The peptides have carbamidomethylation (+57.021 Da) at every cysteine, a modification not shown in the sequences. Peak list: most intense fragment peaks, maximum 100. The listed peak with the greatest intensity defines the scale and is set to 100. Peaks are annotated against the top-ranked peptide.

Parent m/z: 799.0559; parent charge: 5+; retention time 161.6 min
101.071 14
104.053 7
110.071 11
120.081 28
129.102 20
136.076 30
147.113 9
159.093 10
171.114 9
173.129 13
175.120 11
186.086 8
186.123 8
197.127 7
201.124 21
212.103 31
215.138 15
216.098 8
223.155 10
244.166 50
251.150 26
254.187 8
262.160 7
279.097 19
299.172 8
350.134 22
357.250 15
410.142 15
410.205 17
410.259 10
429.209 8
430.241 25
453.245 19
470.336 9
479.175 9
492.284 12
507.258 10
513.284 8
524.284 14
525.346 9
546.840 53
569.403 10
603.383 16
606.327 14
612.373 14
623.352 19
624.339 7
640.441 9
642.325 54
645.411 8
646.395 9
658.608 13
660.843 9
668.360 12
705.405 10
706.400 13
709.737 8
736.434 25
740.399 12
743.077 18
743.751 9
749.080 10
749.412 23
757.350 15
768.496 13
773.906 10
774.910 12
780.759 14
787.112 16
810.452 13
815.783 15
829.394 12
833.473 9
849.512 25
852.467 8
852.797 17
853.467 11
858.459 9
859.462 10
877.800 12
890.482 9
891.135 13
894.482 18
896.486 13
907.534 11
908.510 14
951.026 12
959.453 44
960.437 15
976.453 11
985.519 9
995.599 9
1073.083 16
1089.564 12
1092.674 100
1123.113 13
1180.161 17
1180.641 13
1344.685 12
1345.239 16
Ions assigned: 101.071 imm. Q, 110.071 imm. H, 129.102 y1-H2O, 147.113 y1, 223.155 a2, 244.166 y2, 251.150 b2, 299.172 internal QAV, 357.250 y3, 453.245 internal PNIQ, 470.336 y4, 492.284 b4, 524.284 internal PNIQA, 546.840 y10++, 569.403 y5, 603.383 y11++, 623.352 internal PNIQAV, 640.441 y6, 749.080 b20+++, 749.412 b20+++ 13C, 768.496 y7, 773.906 b13++, 815.783 b22+++, 858.459 b23+++, 894.482 b15++, 896.486 b25+++, 951.026 b16++, 1092.674 y10, 1123.113 b20++
Top candidate: HLQLAIRNDEELNKLLSGVTISQGGVLPNIQAVLLPK
Posterior probability: 99%
Modifications: none | Elemental formula: C178H304N50O53 | Bonds covered: 18 of 36 | Protein match: Histone H2A (DPMN_141192, A0A9D4G971) | Residues: 82-118 | Stretches of unproven order: H1-L2, Q3-L4, A5-N13, K14-L15, S17-T20, I21-S22, P28-I30

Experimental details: The material is from Dreissena rostriformis bugensis. Sample details: material: digestive gland. Protease: trypsin. These spectra were measured on Q Exactive HF-X.